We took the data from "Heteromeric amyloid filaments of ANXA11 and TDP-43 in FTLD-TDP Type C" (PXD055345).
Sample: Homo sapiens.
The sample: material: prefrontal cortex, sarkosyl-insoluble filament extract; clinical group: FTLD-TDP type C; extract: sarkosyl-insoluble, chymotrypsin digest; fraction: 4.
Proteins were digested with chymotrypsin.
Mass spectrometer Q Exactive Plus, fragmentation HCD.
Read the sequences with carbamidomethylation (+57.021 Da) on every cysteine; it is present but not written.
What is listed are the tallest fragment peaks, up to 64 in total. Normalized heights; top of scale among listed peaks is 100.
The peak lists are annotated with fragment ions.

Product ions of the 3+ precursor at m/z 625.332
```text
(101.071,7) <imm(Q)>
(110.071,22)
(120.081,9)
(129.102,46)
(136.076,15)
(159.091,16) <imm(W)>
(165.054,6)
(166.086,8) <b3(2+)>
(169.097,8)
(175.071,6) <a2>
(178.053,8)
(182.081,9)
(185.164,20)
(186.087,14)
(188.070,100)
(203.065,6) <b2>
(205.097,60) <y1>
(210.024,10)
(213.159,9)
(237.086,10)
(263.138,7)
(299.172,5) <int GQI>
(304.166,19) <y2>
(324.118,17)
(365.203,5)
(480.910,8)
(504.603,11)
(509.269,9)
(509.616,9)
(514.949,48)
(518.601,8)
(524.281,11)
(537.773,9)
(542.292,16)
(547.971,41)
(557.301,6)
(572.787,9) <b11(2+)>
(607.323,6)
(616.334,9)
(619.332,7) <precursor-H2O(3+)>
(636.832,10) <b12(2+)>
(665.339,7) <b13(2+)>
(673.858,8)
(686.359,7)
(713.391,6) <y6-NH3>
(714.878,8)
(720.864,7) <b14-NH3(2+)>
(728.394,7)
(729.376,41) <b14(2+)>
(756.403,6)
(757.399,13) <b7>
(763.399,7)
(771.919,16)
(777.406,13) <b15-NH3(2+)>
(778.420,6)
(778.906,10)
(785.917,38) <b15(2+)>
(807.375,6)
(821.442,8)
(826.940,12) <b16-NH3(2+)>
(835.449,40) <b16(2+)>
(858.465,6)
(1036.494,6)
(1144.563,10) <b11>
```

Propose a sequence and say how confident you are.
DSKNRGVTGTQKGQIVW - very high

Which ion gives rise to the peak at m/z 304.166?
m/z 304.166 is labelled y2, which refers to the last 2 residues (VW), charge 1+.